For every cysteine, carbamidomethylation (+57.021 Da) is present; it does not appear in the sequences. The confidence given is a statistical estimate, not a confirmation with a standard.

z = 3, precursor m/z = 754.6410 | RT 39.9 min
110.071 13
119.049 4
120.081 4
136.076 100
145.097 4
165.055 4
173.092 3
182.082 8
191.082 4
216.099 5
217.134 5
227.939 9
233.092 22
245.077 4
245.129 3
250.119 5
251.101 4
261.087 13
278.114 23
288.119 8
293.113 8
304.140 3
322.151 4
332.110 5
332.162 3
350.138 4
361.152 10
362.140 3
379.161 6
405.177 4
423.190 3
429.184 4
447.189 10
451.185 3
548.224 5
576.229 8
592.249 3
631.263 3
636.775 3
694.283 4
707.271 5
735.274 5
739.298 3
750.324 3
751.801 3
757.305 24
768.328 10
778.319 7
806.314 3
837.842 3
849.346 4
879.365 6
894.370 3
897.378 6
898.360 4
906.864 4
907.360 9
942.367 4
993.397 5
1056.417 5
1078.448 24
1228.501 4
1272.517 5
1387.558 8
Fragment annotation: 182.082 y1 +Y | 757.305 y6 | 894.370 y7 +H | 1078.448 y9 +PS | 1272.517 y11 +GH | 636.775 y11^2 | 1387.558 y12 +D | 694.283 y12^2 | 849.346 y14^2 +YF | 906.864 y15^2 +D | 942.367 y16^2 +A | 278.114 b2 +YN | 379.161 b3 +T | 293.113 y2-H2O | 739.298 y6-H2O | 261.087 b2-NH3 | 361.152 b3-H2O | 362.140 b3-NH3 | 250.119 a2 | 145.097 internal TA-CO | 173.092 internal TA | 216.099 internal NT | 217.134 internal PF-CO | 245.077 internal DE | 245.129 internal PF | 288.119 internal TAD | 304.140 internal HPS-H2O | 322.151 internal HPS | 332.110 internal SDE | 332.162 internal PFS | 350.138 internal ADY | 447.189 internal PFSD | 451.185 internal TADY | 576.229 internal PFSDE | 110.071 Imm-H | 120.081 Imm-F | 136.076 Imm-Y
Possible sequences:
1) YNTADYFDGHPSHPFSDEY	confident
Modified residues: none; Formula: C103H128N24O35; Calculated monoisotopic mass: 2260.8974 Da; Precursor mass error: +1.7 ppm; Backbone bonds with an ion: 10 of 18; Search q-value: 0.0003; Protein: Aldo-keto reductase family 1 member C1 homolog isoform X1 (LOC101719086, A0AAX6PTS7)

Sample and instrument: The study's record names Mus musculus and Heterocephalus glaber. Conditions of this sample: extract: in-gel tryptic digest. Proteolytic enzyme: trypsin. The spectra come from Orbitrap Exploris 480, and fragmentation was by HCD.